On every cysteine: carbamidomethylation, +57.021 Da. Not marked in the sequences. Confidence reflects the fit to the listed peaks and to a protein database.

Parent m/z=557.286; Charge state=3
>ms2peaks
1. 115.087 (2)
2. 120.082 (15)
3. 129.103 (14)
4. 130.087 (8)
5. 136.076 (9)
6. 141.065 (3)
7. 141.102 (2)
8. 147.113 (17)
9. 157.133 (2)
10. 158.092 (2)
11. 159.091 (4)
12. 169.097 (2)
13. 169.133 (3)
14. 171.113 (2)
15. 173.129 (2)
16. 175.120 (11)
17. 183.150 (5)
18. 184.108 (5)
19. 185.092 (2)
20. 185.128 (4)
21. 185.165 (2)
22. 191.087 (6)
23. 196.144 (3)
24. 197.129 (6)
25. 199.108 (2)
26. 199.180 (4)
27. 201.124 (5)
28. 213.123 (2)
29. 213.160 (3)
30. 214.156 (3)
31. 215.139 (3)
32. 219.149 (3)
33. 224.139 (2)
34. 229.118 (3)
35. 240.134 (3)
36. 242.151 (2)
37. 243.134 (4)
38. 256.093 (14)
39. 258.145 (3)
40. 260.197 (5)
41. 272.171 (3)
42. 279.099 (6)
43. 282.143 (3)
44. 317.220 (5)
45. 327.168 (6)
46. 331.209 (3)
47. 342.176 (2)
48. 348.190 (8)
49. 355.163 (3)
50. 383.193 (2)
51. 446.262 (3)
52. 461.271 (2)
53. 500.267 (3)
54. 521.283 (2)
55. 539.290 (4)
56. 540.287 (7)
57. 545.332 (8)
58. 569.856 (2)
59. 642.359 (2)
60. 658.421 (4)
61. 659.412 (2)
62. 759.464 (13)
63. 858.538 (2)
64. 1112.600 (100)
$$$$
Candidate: VFFGNSGTEAVETALK [possible]
Measured neutral mass: 1668.836 Da
Assigned peaks:
147.113 → y_1
260.197 → y_2
129.103 → y_1-H2O
130.087 → y_1-NH3
219.149 → a_2
120.082 → immonium F

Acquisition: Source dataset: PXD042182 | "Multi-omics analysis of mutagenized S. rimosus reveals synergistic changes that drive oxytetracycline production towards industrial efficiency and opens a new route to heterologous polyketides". The sample was taken from Streptomyces rimosus subsp. rimosus. Multi-omics comparison of wild-type Streptomyces rimosus with a classical-mutagenesis oxytetracycline hyperproducer, and a derivative in which the oxytetracycline cluster was deleted, grown in mannitol minimal medium. Label-free proteomes were taken during the oxytetracycline production phase (24 h) in biological triplicates. The runs here are MaxQuant peak-list partitions that each contain spectra from all samples. The sample: material: cells. Enzymatic digestion was performed using trypsin. Mass spectrometer: Q Exactive HF. Fragment peaks have been charge-reduced to 1+ wherever their charge could be determined.